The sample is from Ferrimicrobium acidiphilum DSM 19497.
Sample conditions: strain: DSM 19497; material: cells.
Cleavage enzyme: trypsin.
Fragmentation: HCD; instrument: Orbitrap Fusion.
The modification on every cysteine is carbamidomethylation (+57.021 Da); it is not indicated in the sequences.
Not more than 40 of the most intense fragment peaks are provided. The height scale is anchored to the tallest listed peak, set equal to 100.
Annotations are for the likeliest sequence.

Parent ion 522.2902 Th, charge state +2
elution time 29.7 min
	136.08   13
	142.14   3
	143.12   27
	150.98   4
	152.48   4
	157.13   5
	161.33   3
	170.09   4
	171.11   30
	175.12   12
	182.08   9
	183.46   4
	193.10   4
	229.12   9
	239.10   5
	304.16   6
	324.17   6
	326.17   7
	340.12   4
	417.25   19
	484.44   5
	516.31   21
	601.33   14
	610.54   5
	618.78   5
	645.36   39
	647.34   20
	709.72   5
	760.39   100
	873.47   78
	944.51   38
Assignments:
y1 +R	175.12
y2 +E	304.16
y3 +I	417.25
y4 +V	516.31
y5 +E	645.36
y6 +D	760.39
y7 +I	873.47
y8 +A	944.51
b2 +VA	171.11
a2	143.12
internal ID	229.12
Possible peptides:
1. VAIDEVIER 99%
Molecular formula: C45H78N12O16 | Monoisotopic mass: 1042.5659 Da | Precursor mass error: -0.0 ppm | Matched intensity: 75% | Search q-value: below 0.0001 | Species: Ferrimicrobium acidiphilum | Neutral mass: 1042.566 Da | Residues whose order the peaks leave open: none